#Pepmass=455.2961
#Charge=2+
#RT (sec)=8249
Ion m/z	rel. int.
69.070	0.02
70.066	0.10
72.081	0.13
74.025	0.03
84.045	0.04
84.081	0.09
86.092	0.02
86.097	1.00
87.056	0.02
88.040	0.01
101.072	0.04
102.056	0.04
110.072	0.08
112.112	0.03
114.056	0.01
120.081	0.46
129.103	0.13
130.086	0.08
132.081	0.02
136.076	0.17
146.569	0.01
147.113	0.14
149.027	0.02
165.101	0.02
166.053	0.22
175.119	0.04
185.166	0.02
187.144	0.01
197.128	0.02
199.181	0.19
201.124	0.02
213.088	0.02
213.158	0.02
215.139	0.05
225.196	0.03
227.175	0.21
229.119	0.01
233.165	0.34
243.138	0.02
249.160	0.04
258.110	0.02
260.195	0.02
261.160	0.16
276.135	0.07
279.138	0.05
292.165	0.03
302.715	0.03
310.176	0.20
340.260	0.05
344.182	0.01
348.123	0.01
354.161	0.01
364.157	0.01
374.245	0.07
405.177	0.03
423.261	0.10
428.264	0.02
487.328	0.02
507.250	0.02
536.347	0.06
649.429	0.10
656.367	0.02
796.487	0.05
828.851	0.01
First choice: IFILLYK (prob. 65%) / LFIILYK (prob. 35%)
The sequence fits with Ile and with Leu.
Observed mass: 908.578 Da
Marked peaks (first sequence):
  84.08 immonium K-NH3
  86.10 immonium L/I
  120.08 immonium F
  129.10 y_1-H2O
  130.09 y_1-NH3
  136.08 immonium Y
  147.11 y_1
  199.18 int IL-CO
  227.18 int IL
  233.17 a_2
  261.16 b_2
  292.17 y_2-H2O
  310.18 y_2
  340.26 int ILL
  374.25 b_3
  423.26 y_3
  487.33 b_4
  536.35 y_4
  649.43 y_5

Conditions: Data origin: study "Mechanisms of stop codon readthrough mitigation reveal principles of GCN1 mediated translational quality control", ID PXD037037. Species listed for the study: Caenorhabditis elegans and Homo sapiens. The digesting enzyme was trypsin. Mass spectrometer: Q Exactive HF. Fragmentation method: HCD.